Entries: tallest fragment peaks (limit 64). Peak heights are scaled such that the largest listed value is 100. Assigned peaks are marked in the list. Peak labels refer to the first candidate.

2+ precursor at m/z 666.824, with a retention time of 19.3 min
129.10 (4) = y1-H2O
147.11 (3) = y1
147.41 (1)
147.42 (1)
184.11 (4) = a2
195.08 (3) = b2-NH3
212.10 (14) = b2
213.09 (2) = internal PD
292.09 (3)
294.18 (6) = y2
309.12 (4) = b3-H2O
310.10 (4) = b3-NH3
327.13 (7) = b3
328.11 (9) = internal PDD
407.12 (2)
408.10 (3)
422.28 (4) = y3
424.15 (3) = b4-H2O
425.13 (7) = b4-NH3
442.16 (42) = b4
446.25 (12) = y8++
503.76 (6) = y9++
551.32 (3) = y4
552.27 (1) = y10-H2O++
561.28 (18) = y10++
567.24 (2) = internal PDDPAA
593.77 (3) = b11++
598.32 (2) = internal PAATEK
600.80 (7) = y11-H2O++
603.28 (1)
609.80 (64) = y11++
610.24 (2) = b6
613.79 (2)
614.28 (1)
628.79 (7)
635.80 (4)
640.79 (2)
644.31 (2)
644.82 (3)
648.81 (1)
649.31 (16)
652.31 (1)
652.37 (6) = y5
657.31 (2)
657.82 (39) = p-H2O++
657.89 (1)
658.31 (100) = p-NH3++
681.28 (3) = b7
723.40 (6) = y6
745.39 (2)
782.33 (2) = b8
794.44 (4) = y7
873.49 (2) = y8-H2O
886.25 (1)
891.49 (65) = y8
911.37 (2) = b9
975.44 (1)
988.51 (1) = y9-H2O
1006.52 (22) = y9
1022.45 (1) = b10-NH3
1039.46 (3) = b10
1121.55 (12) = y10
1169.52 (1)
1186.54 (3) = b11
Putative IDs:
1. NPDDPAATEKFK | 99%
Calculated mass: 1331.6357 Da; Observed mass: 1331.633 Da

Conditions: The sample: run type: standard. Fragmentation = HCD. Material: synthetic peptides.